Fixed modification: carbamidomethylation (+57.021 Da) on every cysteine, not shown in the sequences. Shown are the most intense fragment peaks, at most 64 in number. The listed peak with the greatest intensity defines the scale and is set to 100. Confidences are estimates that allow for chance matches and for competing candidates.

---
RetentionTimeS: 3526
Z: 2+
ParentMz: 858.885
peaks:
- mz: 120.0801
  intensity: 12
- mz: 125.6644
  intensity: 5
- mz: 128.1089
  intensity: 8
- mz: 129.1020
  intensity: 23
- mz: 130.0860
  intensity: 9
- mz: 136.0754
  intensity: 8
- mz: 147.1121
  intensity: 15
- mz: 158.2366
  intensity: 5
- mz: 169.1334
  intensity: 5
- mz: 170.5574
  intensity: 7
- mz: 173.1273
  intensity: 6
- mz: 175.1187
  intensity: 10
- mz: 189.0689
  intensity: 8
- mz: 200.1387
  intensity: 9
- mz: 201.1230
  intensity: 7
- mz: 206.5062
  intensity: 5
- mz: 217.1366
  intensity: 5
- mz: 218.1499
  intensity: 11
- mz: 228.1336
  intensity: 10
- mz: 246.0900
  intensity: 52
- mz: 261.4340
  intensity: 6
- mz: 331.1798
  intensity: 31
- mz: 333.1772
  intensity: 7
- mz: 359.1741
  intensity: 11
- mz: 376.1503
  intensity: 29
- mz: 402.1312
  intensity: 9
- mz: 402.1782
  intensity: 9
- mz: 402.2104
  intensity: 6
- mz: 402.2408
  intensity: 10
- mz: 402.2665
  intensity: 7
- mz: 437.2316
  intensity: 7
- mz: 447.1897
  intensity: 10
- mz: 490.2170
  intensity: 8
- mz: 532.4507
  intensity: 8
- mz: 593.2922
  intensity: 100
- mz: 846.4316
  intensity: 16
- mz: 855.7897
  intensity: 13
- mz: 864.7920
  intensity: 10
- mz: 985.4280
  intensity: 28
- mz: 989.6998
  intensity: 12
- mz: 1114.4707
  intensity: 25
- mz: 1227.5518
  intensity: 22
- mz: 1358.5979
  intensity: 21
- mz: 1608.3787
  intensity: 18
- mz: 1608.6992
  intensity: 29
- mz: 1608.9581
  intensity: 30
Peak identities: [(129.1020, "y1-H2O"), (130.0860, "y1-NH3"), (136.0754, "imm. Y"), (147.1121, "y1"), (189.0689, "b2"), (200.1387, "y2-H2O"), (201.1230, "y2-NH3"), (218.1499, "y2"), (228.1336, "internal GGL"), (246.0900, "b3"), (331.1798, "a4"), (333.1772, "y3"), (359.1741, "b4"), (376.1503, "internal PYD"), (447.1897, "internal PYDA"), (490.2170, "b5"), (593.2922, "y5"), (985.4280, "y8"), (1114.4707, "y9"), (1227.5518, "y10"), (1358.5979, "y11")]
Ranked matches:
1. MGGLMLEDNYPYDAK [almost certain, 99%]
Mods: none; Elemental formula: C75H113N17O25S2; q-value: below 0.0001; Observed mass: 1715.755 Da; Stretches of unproven order: M1-G2, D8-Y10, P11-Y12

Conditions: The biological source of the sample is Schistosoma mansoni. The proteins were cleaved with trypsin. Instrument: Q Exactive HF.